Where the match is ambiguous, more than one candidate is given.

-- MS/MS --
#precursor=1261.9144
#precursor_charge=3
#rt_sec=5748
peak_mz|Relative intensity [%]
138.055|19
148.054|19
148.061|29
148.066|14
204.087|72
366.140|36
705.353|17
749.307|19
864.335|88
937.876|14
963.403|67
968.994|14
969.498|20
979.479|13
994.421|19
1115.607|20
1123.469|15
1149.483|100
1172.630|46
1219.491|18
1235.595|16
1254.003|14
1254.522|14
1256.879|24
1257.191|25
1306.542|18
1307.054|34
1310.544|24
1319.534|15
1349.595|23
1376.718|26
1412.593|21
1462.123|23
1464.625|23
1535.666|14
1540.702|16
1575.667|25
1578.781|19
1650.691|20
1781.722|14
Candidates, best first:
* GSWEQDLGHSVSQESSWSQEYGFGPSLLGDLASSR | 60%
Matched peaks:
705.353  y7
1115.607  y11
1172.630  y12
1376.718  y14
994.421  b18++
1306.542  b23++
1307.054  b23++ iso1
Likely also present: TETYDDYKDETTIDDSIMDADSLWVDTQDDDR [z=3] - y6 749.307, y7 864.335, y8 963.403, y9 1149.483, y11 1349.595, y12 1464.625, y13 1535.666, b13 1575.667, y14 1650.691, y15 1781.722

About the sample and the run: Sample conditions: organism: Mus musculus; material: brain; treatment: untreated; extract: MAX glycopeptide enrichment. Proteins were digested with trypsin. The instrument in this experiment was Orbitrap Fusion Lumos; ions were fragmented by HCD.